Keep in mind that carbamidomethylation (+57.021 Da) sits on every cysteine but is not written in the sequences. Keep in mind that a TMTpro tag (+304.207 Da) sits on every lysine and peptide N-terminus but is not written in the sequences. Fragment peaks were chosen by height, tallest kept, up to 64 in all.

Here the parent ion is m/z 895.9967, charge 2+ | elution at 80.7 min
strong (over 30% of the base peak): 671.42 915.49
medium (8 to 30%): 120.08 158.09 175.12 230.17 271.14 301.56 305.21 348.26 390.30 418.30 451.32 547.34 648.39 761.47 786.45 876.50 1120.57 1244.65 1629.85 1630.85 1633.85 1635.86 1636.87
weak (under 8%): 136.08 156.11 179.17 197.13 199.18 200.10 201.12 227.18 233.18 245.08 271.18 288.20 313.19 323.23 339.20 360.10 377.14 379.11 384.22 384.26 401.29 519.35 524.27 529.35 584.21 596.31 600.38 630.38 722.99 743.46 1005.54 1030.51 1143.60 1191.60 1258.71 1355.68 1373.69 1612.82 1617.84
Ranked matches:
  LETLDEDAAQLLR, probability 0.99
PTMs: only the fixed ones
Calculated mass: 1789.9746 Da
Share of listed intensity explained: 68%
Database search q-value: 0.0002
Order taken from the database: none
Peak assignments: {"y1-NH3": 158.09, "y1": 175.12, "int. LL-CO": 199.18, "int. AQ": 200.10, "int. LL": 227.18, "int. DE": 245.08, "int. AAQ": 271.14, "y2-NH3": 271.18, "y2": 288.20, "whole tag": 305.21, "int. AQL": 313.19, "int. DED": 360.10, "int. AAQL": 384.22, "y3-NH3": 384.26, "a1": 390.30, "y3": 401.29, "b1": 418.30, "a2": 519.35, "y4": 529.35, "b2": 547.34, "y5": 600.38, "b3-H2O": 630.38, "b3": 648.39, "y6": 671.42, "b4-H2O": 743.46, "b4": 761.47, "y7": 786.45, "b5": 876.50, "y8": 915.49, "b6": 1005.54, "y9": 1030.51, "b7": 1120.57, "y10": 1143.60, "b8": 1191.60, "y11": 1244.65, "y12-H2O": 1355.68, "y12": 1373.69}

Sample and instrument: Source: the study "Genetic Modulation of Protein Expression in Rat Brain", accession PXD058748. Sample: Rattus norvegicus. Conditions of this sample: material: whole brain. The protein sample was treated with trypsin for digestion. Run on Orbitrap Fusion, fragmented with HCD.